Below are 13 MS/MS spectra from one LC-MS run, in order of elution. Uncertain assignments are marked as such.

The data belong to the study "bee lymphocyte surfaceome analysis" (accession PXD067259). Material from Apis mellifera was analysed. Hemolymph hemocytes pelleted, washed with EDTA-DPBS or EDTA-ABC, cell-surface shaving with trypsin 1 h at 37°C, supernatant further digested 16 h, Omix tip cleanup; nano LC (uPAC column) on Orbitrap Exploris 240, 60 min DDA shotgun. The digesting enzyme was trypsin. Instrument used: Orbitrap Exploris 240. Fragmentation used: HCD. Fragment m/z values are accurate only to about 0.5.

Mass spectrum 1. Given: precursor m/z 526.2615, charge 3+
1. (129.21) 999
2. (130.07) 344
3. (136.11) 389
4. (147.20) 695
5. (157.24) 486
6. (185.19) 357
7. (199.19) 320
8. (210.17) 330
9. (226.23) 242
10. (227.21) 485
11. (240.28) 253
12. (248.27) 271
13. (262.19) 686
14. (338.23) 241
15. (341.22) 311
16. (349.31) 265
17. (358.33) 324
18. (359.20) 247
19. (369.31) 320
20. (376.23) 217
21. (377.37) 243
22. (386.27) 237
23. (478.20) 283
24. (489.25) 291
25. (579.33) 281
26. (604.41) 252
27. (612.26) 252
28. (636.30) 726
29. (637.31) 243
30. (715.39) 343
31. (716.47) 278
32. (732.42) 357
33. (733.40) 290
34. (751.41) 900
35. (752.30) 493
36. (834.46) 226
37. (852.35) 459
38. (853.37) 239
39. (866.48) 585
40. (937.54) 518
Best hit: KKEPELTN[+0.9840]GTSEDK
Estimated probability: 98%
Modifications: deamidation on N8
Elemental formula: C65H109N17O28
Calculated monoisotopic mass: 1575.7628 Da
Source protein: Synaptic vesicle membrane protein VAT-1 homolog-like isoform X1 (409207, A0A7M7H0J4)
Protein positions: 447-460
Species: Apis mellifera
Peak labels: 129.21 b(2)++ or y(1)-H2O+ | 147.20 y(1)+ | 262.19 y(2)+ | 358.33 a(3)+ | 376.23 y(7)++ | 386.27 b(3)+ | 478.20 y(4)+ | 579.33 y(5)+ | 612.26 b(5)+ | 636.30 y(6)+ | 637.31 y(6)+ iso1 | 751.41 y(7)+ | 752.30 y(7)+ iso1 | 852.35 y(8)+ | 853.37 y(8)+ iso1

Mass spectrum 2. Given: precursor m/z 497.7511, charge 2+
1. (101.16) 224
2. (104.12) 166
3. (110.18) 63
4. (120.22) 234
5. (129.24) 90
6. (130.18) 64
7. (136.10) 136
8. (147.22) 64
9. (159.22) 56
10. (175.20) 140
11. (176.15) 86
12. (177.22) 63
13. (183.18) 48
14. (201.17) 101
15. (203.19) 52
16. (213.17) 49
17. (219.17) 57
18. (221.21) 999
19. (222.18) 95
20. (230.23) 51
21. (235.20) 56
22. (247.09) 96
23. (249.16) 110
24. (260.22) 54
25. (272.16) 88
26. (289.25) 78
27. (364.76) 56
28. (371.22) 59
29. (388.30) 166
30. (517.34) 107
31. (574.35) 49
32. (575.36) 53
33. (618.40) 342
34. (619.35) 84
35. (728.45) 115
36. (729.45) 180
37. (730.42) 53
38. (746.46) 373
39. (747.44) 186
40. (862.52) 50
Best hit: TFQTEVNR
Estimated probability: 99%
Modifications: none
Elemental formula: C42H67N13O15
Calculated monoisotopic mass: 993.4880 Da
Source protein: Heat shock protein 83 (412150, A0A7M7R608)
Protein positions: 77-84
Species: Apis mellifera
Peak labels: 120.22 immonium F | 175.20 y(1)+ | 221.21 a(2)+ | 249.16 b(2)+ | 272.16 y(2)-NH3+ | 289.25 y(2)+ | 364.76 y(6)-H2O++ | 371.22 y(3)-NH3+ | 388.30 y(3)+ | 517.34 y(4)+ | 618.40 y(5)+ | 619.35 y(5)+ iso1 | 728.45 y(6)-H2O+ | 729.45 y(6)-NH3+ | 730.42 y(6)-NH3+ iso1 | 746.46 y(6)+ | 747.44 y(6)+ iso1

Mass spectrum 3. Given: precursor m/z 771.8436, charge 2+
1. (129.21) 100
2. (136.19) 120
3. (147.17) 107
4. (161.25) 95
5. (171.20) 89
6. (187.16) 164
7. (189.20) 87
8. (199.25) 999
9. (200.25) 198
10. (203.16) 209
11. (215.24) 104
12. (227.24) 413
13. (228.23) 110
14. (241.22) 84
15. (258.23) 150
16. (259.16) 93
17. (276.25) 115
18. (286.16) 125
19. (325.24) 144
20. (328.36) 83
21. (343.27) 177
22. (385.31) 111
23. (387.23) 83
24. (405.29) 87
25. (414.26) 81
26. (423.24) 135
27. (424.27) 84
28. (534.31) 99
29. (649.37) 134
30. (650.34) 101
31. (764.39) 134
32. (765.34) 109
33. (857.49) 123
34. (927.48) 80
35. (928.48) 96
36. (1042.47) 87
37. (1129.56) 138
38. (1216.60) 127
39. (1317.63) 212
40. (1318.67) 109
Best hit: LLTSSNYDDEEEK
Estimated probability: 99%
Modifications: none
Elemental formula: C64H99N15O29
Calculated monoisotopic mass: 1541.6733 Da
Source protein: DNA topoisomerase 2 (LOC724215, A0A7M7L0L6)
Protein positions: 155-167
Species: Apis mellifera
Peak labels: 129.21 y(1)-H2O+ | 136.19 immonium Y | 147.17 y(1)+ | 199.25 a(2)+ | 227.24 b(2)+ | 258.23 y(2)-H2O+ | 276.25 y(2)+ | 328.36 b(3)+ | 387.23 y(3)-H2O+ | 405.29 y(3)+ | 534.31 y(4)+ | 649.37 y(5)+ | 764.39 y(6)+ | 927.48 y(7)+

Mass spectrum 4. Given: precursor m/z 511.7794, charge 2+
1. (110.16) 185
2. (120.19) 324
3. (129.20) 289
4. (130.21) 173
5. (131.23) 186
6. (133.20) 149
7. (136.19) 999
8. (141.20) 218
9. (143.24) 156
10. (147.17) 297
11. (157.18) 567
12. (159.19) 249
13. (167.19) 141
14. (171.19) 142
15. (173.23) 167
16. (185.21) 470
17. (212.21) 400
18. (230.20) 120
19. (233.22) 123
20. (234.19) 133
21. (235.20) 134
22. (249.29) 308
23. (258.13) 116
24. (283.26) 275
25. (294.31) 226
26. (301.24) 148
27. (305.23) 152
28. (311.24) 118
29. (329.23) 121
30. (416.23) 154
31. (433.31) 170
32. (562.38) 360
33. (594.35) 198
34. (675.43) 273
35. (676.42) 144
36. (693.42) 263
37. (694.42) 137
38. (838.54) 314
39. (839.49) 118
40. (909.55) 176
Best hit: IAYIEQASK
Estimated probability: 99%
Modifications: none
Elemental formula: C46H75N11O15
Calculated monoisotopic mass: 1021.5444 Da
Source protein: Cytochrome c (cytC, P00038)
Protein positions: 100-108
Species: Apis mellifera
Peak labels: 129.20 y(1)-H2O+ | 136.19 immonium Y | 147.17 y(1)+ | 157.18 a(2)+ | 167.19 b(2)-H2O+ | 185.21 b(2)+ | 234.19 y(2)+ | 305.23 y(3)+ | 433.31 y(4)+ | 562.38 y(5)+ | 675.43 y(6)+ | 676.42 y(6)+ iso1 | 838.54 y(7)+ | 839.49 y(7)+ iso1 | 909.55 y(8)+

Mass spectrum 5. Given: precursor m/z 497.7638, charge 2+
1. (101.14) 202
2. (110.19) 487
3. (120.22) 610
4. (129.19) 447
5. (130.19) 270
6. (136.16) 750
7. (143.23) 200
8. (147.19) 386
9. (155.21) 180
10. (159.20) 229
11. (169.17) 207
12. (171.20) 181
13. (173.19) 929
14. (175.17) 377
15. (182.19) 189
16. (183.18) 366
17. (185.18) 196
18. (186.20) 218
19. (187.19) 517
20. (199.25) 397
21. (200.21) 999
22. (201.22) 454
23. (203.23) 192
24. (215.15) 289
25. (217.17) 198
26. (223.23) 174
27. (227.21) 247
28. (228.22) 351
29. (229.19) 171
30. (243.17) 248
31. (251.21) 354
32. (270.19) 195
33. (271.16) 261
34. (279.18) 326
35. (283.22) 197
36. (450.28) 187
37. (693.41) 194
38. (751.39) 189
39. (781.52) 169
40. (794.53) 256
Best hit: no peptide assigned

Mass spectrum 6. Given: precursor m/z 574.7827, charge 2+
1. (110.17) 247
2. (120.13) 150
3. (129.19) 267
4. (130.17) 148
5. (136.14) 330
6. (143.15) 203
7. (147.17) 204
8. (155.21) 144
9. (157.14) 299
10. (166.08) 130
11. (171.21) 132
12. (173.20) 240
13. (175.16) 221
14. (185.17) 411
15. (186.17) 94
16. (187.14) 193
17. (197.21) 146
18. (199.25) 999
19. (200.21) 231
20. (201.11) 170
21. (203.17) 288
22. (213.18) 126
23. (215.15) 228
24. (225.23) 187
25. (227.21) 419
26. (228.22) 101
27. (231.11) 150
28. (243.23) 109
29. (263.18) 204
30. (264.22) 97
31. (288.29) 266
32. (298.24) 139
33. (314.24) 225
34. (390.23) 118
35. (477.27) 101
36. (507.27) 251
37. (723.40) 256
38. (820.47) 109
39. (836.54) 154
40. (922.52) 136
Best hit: LIAASTDSHFS
Estimated probability: 75%
Other contenders: another sequence or form (confidence 25%)
Peak labels: 110.17 immonium H | 120.13 immonium F | 199.25 a(2)+ | 227.21 b(2)+ | 298.24 b(3)+ | 390.23 y(3)+ | 477.27 y(4)+ | 922.52 y(9)+

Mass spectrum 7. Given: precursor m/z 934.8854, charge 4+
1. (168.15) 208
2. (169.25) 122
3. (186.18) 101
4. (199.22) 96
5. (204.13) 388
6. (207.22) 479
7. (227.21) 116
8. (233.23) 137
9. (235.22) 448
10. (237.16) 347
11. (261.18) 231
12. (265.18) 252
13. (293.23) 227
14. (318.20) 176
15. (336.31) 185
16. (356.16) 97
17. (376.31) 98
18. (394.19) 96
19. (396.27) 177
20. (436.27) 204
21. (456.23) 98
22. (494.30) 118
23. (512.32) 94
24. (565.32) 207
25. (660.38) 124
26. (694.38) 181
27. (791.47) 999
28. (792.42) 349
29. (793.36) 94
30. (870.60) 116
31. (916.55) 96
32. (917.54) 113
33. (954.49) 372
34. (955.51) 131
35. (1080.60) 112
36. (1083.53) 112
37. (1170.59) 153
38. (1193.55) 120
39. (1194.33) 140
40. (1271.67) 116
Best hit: YATYEYEDDTVPHSSHNYYETSEYPEESSSR as its M+1 isotope
Estimated probability: 90%
Modifications: none
Elemental formula: C162H219N39O64
Calculated monoisotopic mass: 3734.5081 Da
Source protein: KH domain-containing, RNA-binding, signal transduction-associated protein 2 isoform X1 (408710, A0A7M7R558)
Protein positions: 340-370
Species: Apis mellifera
Peak labels: 207.22 a(2)+ | 235.22 b(2)+ | 318.20 b(3)-H2O+ | 336.31 b(3)+ | 396.27 y(7)++ or b(6)++ | 436.27 y(4)+ | 565.32 y(5)+ | 660.38 y(16)+++ | 694.38 y(6)+ | 791.47 y(7)+ | 792.42 y(7)+ iso1 | 954.49 y(8)+ | 955.51 y(8)+ iso1 | 1083.53 y(9)+ | 1170.59 y(10)+ | 1193.55 y(20)++ | 1271.67 y(11)+

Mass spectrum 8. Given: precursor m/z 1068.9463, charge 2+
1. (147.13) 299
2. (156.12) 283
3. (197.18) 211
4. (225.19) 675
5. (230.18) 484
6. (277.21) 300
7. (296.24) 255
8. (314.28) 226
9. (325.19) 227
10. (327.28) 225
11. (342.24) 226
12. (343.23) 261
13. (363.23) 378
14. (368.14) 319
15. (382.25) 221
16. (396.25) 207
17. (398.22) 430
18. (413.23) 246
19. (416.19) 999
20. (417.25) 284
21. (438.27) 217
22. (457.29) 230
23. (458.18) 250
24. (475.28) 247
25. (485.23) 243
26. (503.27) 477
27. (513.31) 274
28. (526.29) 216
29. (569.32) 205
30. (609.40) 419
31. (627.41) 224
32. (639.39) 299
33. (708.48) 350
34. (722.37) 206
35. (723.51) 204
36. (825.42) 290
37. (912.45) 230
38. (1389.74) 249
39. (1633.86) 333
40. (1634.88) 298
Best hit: YDHSPFAENYSGEFESEK as its M+1 isotope
Estimated probability: 90%
Modifications: none
Elemental formula: C95H126N22O35
Calculated monoisotopic mass: 2134.8756 Da
Source protein: Titin (LOC724192, A0A7M7FXL2)
Protein positions: 1078-1095
Species: Apis mellifera
Peak labels: 147.13 y(1)+ | 363.23 y(3)+ | 398.22 b(3)-H2O+ | 416.19 b(3)+ | 417.25 b(3)+ iso1 | 475.28 a(4)+ or y(4)-NH3+ | 485.23 b(4)-H2O+ | 503.27 b(4)+ | 639.39 y(5)+ | 825.42 y(7)+ | 912.45 y(8)+ | 1389.74 y(12)+ | 1633.86 y(14)+ | 1634.88 y(14)+ iso1

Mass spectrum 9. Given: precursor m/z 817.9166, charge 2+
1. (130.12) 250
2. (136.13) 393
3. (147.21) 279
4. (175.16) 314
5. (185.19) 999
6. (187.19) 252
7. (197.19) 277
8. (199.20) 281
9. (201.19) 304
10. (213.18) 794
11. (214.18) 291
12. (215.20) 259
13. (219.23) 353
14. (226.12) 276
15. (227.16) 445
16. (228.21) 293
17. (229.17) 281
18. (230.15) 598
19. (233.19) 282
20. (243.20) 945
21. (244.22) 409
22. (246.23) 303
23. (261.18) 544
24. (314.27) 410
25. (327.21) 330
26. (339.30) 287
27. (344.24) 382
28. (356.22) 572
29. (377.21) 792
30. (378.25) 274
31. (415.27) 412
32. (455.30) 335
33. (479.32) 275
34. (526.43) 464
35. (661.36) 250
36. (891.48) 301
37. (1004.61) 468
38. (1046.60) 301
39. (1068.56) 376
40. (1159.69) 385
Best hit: NDFVLNQEISVEAR as its M+1 isotope
Estimated probability: 20%
Other contenders: EILPVSYGTNWMPK (confidence 10%); NDFVLN[+0.9840]QEISVEAR (confidence 5%); another sequence or form (confidence 65%)
Peak labels (best match): 175.16 y(1)+ | 213.18 b(2)-NH3+ | 230.15 b(2)+ | 246.23 y(2)+ | 377.21 b(3)+ | 378.25 b(3)+ iso1

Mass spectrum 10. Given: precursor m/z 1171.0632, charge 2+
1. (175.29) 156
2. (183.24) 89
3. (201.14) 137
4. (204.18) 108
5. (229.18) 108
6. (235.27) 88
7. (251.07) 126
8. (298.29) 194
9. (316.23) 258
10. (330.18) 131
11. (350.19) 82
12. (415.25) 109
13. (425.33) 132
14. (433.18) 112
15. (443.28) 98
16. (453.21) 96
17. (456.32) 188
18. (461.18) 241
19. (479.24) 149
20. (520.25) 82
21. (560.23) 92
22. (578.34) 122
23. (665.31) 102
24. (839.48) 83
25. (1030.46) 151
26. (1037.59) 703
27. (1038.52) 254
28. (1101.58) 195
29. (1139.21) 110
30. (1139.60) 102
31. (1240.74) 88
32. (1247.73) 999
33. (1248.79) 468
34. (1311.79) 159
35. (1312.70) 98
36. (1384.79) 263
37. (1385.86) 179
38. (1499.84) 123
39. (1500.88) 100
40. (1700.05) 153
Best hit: EVSYVSLDHPIPTGYYPTM[+15.9949]R
Estimated probability: 90%
Modifications: oxidation on M19
Elemental formula: C106H157N25O33S
Calculated monoisotopic mass: 2340.1096 Da
Source protein: Hexamerin 70b (Hex70b, Q6J4Q1)
Protein positions: 280-299
Species: Apis mellifera
Peak labels: 175.29 y(1)+ | 201.14 a(2)+ | 229.18 b(2)+ | 298.29 b(3)-H2O+ | 316.23 b(3)+ | 461.18 b(4)-H2O+ | 479.24 b(4)+ | 520.25 y(4)+ | 560.23 b(5)-H2O+ | 578.34 b(5)+ | 665.31 b(6)+ | 1030.46 b(9)+ | 1101.58 y(9)+ | 1240.74 b(11)+ | 1311.79 y(11)+ | 1312.70 y(11)+ iso1

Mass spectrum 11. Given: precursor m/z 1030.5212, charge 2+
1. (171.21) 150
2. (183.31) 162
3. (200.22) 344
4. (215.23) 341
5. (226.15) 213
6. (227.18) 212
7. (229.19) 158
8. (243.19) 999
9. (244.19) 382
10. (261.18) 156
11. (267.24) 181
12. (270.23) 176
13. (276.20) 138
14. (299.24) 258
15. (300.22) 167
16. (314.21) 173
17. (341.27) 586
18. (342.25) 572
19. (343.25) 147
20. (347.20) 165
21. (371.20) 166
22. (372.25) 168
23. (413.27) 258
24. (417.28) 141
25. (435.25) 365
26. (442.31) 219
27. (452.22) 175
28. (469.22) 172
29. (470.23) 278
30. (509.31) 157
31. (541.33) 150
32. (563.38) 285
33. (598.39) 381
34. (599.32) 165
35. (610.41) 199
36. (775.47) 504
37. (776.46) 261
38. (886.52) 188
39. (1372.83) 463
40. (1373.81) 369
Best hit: LEVAQFPESGVQPDKPATF
Estimated probability: 99%
Modifications: none
Elemental formula: C94H142N22O30
Calculated monoisotopic mass: 2059.0262 Da
Source protein: Filamin-like isoform X1 (LOC409697, A0A7M7L0I8)
Protein positions: 2124-2142
Species: Apis mellifera
Peak labels: 215.23 a(2)+ | 226.15 b(2)-NH3+ | 243.19 b(2)+ | 267.24 y(2)+ | 314.21 a(3)+ | 413.27 b(4)+ | 417.28 y(4)-H2O+ | 435.25 y(4)+ | 541.33 b(5)+ | 563.38 y(5)+ | 775.47 y(7)+ | 776.46 y(7)+ iso1 | 886.52 a(8)+ or y(8)-NH3+ | 1372.83 y(13)+ | 1373.81 y(13)+ iso1

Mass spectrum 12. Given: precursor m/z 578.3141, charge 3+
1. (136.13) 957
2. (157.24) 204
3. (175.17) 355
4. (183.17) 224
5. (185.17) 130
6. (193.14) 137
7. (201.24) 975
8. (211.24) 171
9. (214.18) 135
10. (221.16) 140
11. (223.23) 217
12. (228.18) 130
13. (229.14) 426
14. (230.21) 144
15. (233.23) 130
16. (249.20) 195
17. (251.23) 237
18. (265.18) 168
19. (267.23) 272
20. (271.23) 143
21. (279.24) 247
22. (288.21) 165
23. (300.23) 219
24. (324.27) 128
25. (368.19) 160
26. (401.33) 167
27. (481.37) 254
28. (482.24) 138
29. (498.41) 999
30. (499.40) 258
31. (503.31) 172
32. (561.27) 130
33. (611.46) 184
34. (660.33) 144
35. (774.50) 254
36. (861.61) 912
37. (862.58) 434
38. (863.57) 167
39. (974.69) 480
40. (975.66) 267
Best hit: VEYTEHLSYIPIIR
Estimated probability: 99%
Modifications: none
Elemental formula: C81H125N19O23
Calculated monoisotopic mass: 1731.9196 Da
Source protein: Uncharacterized protein LOC100576765 (LOC100576765, A0A7M7L384)
Protein positions: 85-98
Species: Apis mellifera
Peak labels: 136.13 immonium Y | 157.24 y(1)-H2O+ | 175.17 y(1)+ | 201.24 a(2)+ or y(3)++ | 211.24 b(2)-H2O+ | 229.14 b(2)+ | 271.23 y(2)-NH3+ | 288.21 y(2)+ | 401.33 y(3)+ | 481.37 y(4)-NH3+ | 498.41 y(4)+ | 499.40 y(4)+ iso1 | 611.46 y(5)+ | 774.50 y(6)+ | 861.61 y(7)+ | 862.58 y(7)+ iso1 | 974.69 y(8)+ | 975.66 y(8)+ iso1

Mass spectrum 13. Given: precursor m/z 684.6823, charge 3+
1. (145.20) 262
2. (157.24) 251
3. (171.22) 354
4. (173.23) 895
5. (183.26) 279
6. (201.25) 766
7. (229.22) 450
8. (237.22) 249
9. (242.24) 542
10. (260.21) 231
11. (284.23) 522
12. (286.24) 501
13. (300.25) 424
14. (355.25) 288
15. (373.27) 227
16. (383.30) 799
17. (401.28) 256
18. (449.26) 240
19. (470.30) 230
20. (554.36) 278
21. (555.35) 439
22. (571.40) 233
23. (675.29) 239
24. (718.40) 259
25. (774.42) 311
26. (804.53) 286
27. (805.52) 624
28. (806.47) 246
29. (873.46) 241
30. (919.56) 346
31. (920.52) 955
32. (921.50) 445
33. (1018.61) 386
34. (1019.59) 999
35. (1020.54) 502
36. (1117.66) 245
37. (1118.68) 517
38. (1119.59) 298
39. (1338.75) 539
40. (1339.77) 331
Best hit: ISTAIDLGYVVDSYGN[+0.9840]HVK
Estimated probability: 95%
Modifications: deamidation on N16
Elemental formula: C92H142N22O31
Calculated monoisotopic mass: 2051.0211 Da
Source protein: Hexamerin 70b (Hex70b, Q6J4Q1)
Protein positions: 333-351
Species: Apis mellifera
Peak labels: 173.23 a(2)+ | 183.26 b(2)-H2O+ | 201.25 b(2)+ | 229.22 y(2)-NH3+ | 284.23 b(3)-H2O+ | 355.25 b(4)-H2O+ | 373.27 b(4)+ | 383.30 y(3)+ | 555.35 y(5)+ | 718.40 y(6)+ | 805.52 y(7)+ | 806.47 y(7)+ iso1 | 920.52 y(8)+ | 921.50 y(8)+ iso1 | 1019.59 y(9)+ | 1020.54 y(9)+ iso1 | 1118.68 y(10)+ | 1119.59 y(10)+ iso1 | 1338.75 y(12)+ | 1339.77 y(12)+ iso1